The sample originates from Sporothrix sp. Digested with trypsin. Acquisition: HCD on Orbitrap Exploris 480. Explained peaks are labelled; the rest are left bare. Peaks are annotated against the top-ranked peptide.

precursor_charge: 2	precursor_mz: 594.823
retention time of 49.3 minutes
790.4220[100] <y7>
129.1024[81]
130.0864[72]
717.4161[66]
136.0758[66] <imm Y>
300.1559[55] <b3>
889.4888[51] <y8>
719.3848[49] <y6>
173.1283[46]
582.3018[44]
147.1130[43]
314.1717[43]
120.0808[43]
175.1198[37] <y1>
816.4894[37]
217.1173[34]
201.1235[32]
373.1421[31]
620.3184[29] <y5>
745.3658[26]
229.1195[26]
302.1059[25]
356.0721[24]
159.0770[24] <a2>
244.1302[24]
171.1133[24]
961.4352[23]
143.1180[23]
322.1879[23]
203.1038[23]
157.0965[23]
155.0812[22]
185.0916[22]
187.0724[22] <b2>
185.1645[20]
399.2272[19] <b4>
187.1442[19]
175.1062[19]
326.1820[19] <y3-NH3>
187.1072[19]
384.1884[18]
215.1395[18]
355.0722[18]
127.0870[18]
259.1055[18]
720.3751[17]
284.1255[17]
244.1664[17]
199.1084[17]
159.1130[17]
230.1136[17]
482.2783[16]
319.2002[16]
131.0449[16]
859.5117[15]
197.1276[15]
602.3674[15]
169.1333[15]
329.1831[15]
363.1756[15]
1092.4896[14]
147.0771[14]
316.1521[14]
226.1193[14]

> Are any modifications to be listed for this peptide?
None to report.

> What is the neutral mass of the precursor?
Neutral mass: 1187.631 Da; formula: (m/z − 1.00728) × 2.

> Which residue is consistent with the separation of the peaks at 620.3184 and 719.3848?
Gap: 99.0664 | Match: valine (V) | Residue mass: 99.0684

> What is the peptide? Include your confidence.
ADIVAVNYPAR (prob. 0.99)

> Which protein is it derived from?
alpha-mannosidase (AMS1_1, A0ABP0BDM6, Sporothrix eucalyptigena), residues 201 to 211; the same sequence is also encoded elsewhere (other genes: 1).

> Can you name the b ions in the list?
b2, b3 and b4.